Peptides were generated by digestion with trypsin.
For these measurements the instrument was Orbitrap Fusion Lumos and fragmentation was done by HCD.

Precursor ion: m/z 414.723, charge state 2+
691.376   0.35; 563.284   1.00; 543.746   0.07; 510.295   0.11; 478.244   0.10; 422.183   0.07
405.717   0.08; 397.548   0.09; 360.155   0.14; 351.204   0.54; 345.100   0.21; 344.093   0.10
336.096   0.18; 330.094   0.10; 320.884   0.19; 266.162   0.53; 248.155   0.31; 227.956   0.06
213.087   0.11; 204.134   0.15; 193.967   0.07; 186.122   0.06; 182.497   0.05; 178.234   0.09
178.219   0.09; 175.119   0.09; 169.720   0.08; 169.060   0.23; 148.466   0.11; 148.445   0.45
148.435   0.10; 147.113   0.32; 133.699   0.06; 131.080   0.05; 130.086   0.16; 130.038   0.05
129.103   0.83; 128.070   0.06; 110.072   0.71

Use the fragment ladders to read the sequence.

For precursor m/z 414.723 and charge 2+: neutral mass 827.431 Da.

y ions read from the C-terminal end; the starting point is water plus a proton (19.018):
y1 147.113: +128.095 = K
y2 204.134: +57.021 = G
y3 351.204: +147.070 = F
y5 563.284: +212.080 = possibly D + P
y6 691.376: +128.092 = K
Subtracting the last y ion from MH+: 137.06 = H

b series | from N-terminus | start H+ (1.007):
b2 266.162: +265.155 = possibly H + K
b4 478.244: +212.082 = possibly D + P
The last b ion falls 332.18 short of MH+ minus water, which corresponds to a gap that this step does not resolve

Partial sequence: HK[gap 212.082]FGK.

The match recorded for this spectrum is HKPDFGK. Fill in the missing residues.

212.082 Da is PD, whose residues add up to 212.080.
Calculated mass 827.429 Da; observed 827.431 Da.

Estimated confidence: very high
Annotation:
147.11  y1
204.13  y2
351.20  y3
563.28  y5
691.38  y6
266.16  b2
478.24  b4
129.10  y1-H2O
130.09  y1-NH3
186.12  y2-H2O
405.72  precursor-H2O^2+
213.09  internal PD
360.16  internal PDF
110.07  imm. H